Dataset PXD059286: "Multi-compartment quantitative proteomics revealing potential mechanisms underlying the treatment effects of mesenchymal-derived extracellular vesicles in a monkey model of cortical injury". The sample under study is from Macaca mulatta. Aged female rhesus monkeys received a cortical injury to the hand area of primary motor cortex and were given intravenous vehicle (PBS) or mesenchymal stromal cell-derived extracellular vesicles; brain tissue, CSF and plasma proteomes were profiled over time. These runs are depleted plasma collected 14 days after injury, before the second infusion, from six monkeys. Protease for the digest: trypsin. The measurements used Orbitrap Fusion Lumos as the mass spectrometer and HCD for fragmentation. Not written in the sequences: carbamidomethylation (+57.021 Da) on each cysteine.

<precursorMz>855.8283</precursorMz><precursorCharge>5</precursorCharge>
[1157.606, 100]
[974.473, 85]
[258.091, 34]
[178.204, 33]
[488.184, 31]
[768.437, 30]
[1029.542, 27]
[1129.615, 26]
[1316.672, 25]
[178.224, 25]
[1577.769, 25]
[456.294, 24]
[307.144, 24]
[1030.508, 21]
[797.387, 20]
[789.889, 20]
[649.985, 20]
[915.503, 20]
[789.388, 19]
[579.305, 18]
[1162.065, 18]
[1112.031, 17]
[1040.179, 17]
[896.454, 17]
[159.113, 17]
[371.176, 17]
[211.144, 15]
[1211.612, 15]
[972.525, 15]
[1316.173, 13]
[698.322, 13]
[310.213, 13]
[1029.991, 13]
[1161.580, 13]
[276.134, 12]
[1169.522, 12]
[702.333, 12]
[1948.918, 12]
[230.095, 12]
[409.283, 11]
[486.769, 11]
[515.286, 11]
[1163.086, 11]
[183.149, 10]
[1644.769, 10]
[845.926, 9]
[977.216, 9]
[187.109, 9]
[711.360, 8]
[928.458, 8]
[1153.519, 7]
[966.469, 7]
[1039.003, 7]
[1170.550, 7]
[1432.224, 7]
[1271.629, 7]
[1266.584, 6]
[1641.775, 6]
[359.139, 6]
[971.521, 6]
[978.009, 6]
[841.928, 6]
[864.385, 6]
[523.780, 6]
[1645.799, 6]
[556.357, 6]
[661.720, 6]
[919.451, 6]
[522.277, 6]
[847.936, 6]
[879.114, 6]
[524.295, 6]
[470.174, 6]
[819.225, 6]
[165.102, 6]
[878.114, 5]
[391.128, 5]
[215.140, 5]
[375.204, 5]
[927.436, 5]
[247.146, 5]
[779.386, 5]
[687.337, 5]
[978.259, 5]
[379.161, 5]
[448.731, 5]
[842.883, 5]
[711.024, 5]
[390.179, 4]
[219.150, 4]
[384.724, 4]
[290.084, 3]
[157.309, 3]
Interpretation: SVLRPSQFGGQPCTEPLVVFQPCIPSKLCKIEEADCK 0.90
Modified residues: only the fixed ones
Matched intensity: 67%
Bonds covered: 15 of 36
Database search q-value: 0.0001
Neutral mass: 4274.105 Da
Peaks accounted for:
159.11 a2
183.15 int PL-CO
187.11 b2
211.14 int PL
219.15 int VF-CO
230.10 int PC-CO
247.15 int VF
258.09 int PC
276.13 int QF
307.14 y2
310.21 int PLV
359.14 int PCT
371.18 int PCI
375.20 int VFQ
384.72 b7^2
390.18 int QFGG
391.13 int CTE
409.28 int PLVV
456.29 b4
486.77 b9^2
488.18 int PCTE
515.29 b10^2
579.31 b11^2
649.99 y16^3
698.32 int PCTEPL
768.44 b7
789.39 y13^2
789.89 y13^2 M+1
845.93 y14^2
864.39 y7
915.50 b8
919.45 b17-NH3^2
972.53 b9
974.47 y16^2
1029.54 b10
1029.99 y17-NH3^2
1040.18 y26^3
1112.03 y18^2
1129.62 a11
1157.61 b11
1161.58 y19^2
1316.17 y22^2
1316.67 y22^2 M+1
1577.77 y13
1644.77 b15